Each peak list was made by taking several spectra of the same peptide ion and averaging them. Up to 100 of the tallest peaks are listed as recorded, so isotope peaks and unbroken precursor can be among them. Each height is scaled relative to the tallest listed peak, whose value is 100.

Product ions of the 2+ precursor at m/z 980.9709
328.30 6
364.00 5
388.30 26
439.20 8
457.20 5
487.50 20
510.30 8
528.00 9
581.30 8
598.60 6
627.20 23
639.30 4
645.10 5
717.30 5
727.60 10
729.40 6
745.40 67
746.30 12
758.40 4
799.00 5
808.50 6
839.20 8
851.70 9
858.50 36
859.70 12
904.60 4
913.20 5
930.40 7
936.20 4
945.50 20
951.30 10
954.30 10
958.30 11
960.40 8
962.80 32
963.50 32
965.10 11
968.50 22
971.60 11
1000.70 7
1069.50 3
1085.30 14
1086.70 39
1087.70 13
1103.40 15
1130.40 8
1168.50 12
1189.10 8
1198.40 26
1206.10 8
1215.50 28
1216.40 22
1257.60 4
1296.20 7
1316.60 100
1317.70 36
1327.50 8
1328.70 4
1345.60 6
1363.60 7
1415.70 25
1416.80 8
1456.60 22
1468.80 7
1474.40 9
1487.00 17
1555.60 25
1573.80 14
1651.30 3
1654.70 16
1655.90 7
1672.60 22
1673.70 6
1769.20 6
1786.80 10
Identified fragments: b3-H2O at 328.30 | y3 at 388.30 | b4-H2O at 457.20 | y4 at 487.50 | b6-H2O at 627.20 | b6 at 645.10 | y6 at 745.40 | y14²⁺ at 808.50 | y7 at 858.50 | y8 at 971.60 | y9-NH3 at 1069.50 | y9 at 1086.70 | y9 M+1 at 1087.70 | b10 at 1103.40 | y10 at 1215.50 | y10 M+1 at 1216.40 | y11 at 1316.60 | y11 M+1 at 1317.70 | b12-H2O at 1327.50 | b12-H2O M+1 at 1328.70 | b12 at 1345.60 | y12 at 1415.70 | y12 M+1 at 1416.80 | b13-H2O at 1456.60 | y13-H2O at 1468.80 | y13 at 1487.00 | b14-H2O at 1555.60 | b14 at 1573.80 | b15-H2O at 1654.70 | b15 at 1672.60 | b15 M+1 at 1673.70 | b16 at 1786.80
Peptide: EESEAVTEDLIEEVVNR, probability 99%
Mods: none; Calculated mass: 1959.9273 Da; Intensity explained: 61%; Cleavages seen: 14 of 16; Protein's organism: Schizosaccharomyces pombe; Order taken from the database: E1-S3

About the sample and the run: Organism of origin: Schizosaccharomyces pombe. Peptides were fragmented with CID. MS2 resolution: low (0.5 m/z tolerance).